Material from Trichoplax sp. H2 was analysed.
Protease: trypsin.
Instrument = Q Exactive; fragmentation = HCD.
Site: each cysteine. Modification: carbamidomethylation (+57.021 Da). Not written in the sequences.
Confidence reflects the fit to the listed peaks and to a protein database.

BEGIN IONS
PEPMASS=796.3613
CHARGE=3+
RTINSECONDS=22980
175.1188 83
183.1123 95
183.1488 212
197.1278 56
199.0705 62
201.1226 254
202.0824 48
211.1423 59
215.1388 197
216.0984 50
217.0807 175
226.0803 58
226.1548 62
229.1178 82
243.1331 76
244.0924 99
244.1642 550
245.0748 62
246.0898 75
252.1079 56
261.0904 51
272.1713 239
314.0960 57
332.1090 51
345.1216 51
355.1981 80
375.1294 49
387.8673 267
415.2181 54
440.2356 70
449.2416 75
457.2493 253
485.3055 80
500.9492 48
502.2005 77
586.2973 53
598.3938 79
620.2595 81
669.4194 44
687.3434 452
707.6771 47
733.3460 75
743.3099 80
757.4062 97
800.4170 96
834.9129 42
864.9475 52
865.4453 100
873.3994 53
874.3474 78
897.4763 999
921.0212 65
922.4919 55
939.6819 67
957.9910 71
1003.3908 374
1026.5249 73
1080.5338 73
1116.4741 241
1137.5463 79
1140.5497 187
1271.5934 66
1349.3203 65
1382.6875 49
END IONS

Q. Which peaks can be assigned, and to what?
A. {"y1 +R": 175.1188, "y2 +P": 272.1713, "y4 +GQ": 457.2493, "y5 +E": 586.2973, "y6 +T": 687.3434, "y7 +I": 800.4170, "y8 +P": 897.4763, "y8++": 449.2416, "y9 +E": 1026.5249, "y10 +N": 1140.5497, "y11 +M": 1271.5934, "b2 +NH": 252.1079, "b6": 743.3099, "b7 +M": 874.3474, "b8 +E": 1003.3908, "b8++": 502.2005, "b9 +L": 1116.4741, "y8-H2O++": 440.2356, "internal PI-CO": 183.1488, "internal IT-H2O": 197.1278, "internal SE-H2O": 199.0705, "internal PI": 211.1423, "internal IT": 215.1388, "internal QS": 216.0984, "internal SE": 217.0807, "internal NE-H2O": 226.0803, "internal EL": 243.1331, "internal NE": 244.0924, "internal MN": 246.0898, "internal ME": 261.0904, "internal MNE": 375.1294}

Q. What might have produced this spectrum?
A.
1. NHQSEFMELMNEPITEGQPR (confident)

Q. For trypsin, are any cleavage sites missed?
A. No site was missed.